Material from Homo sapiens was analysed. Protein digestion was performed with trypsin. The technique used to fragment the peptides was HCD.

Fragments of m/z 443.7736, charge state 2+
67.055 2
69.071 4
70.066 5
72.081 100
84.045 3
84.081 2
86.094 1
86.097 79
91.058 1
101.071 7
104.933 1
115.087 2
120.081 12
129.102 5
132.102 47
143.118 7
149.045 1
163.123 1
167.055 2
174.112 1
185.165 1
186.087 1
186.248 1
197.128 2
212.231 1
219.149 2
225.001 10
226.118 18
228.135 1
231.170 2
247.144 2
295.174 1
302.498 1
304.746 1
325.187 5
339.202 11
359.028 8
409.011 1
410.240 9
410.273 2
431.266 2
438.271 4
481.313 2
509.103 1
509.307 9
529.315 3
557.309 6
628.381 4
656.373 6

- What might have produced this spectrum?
  VPQIAFVI (confidence 0.98)

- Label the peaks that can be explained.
  132.10 → y(1) +I
231.17 → y(2) +V
197.13 → b(2) +VP
325.19 → b(3) +Q
438.27 → b(4) +I
509.31 → b(5) +A
656.37 → b(6) +F
431.27 → y(4)-H2O
410.27 → a(4)
481.31 → a(5)
628.38 → a(6)
219.15 → int. FV-CO
226.12 → int. PQ
247.14 → int. FV
339.20 → int. PQI
410.24 → int. PQIA
557.31 → int. PQIAF
70.07 → immonium P
72.08 → immonium V
84.05 → immonium Q-NH3
86.10 → immonium L/I
101.07 → immonium Q
120.08 → immonium F

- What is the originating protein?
  Collagen alpha-3(VI) chain (COL6A3, P12111), residues 1743 to 1750.

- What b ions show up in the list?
  b2, b3, b4, b5 and b6.